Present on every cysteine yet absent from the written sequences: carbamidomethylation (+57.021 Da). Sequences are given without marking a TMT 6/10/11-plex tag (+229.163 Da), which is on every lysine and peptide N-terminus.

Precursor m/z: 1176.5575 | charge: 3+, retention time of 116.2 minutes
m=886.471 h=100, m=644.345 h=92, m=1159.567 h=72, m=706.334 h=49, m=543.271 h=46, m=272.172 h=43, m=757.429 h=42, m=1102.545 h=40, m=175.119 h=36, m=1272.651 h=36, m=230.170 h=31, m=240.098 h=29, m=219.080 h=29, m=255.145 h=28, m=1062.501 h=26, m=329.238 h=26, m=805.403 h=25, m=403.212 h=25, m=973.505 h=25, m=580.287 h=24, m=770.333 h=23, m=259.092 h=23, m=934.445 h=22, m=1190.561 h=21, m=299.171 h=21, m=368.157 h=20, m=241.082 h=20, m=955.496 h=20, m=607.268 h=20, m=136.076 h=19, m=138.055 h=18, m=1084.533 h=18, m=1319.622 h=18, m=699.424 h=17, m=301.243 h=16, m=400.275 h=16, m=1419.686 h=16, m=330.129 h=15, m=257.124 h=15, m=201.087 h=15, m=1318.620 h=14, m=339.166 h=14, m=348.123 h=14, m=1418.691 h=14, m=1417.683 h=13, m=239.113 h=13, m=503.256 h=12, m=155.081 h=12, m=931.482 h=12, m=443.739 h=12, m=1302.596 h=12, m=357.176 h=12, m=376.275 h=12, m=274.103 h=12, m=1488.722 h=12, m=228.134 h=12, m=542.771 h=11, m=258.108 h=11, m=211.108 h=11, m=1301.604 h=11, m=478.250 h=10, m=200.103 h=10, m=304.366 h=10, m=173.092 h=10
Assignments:
175.119 y1 +R
272.172 y2 +P
403.212 y3 +M
607.268 y5 +GM(ox)
770.333 y6 +Y
329.238 b1 +V
400.275 b2 +A
644.345 b4 +ED
757.429 b5 +L
886.471 b6 +E
973.505 b7 +S
1102.545 b8 +E
1159.567 b9 +G
1272.651 b10 +L
1419.686 b11 +M(ox)
255.145 y2-17
543.271 y5-64
706.334 y6-64
805.403 y7-64
934.445 y8-64
1062.501 y9-64
1190.561 y10-64
1318.620 y11-64
1417.683 y12-64
1488.722 y13-64
955.496 b7-18
1084.533 b8-18
301.243 a1
173.092 AE-28 internal
200.103 QA internal
201.087 AE internal
219.080 M(ox)A internal
228.134 VQ internal
240.098 QE-18 internal
241.082 EE-18 internal
257.124 QQ internal
258.108 QE internal
259.092 EE internal
274.103 SEG internal
299.171 VQA internal
330.129 AEE internal
339.166 EVQ-18 internal
348.123 M(ox)AE internal
357.176 EVQ internal
136.076 Y immonium
230.170 whole tag
1319.622 y11-64 isotope
1418.691 y12-64 isotope
Proposed peptides:
  VAEDLESEGLM(ox)AEEVQAVQQQEVYGM(ox)MPR: 0.95
  VAEDLESEGLM(ox)AEEVQAVQQQEVYGMM(ox)PR: 0.05
The site of the modification is ambiguous.
Formula: C145[13C]4H240N37[15N]O54S3
Matched intensity: 85%
Bond coverage: 15 of 28
Protein: Spectrin alpha chain, non-erythrocytic 1 (SPTAN1, Q13813)
Protein positions: 1153-1181
Observed mass: 3526.651 Da
Residues the ladder does not order: E3-D4, A12-V23, G25-M26

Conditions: organism=Homo sapiens. Proteolysis was carried out with trypsin. The instrument was Q Exactive HF, and the fragmentation method was HCD.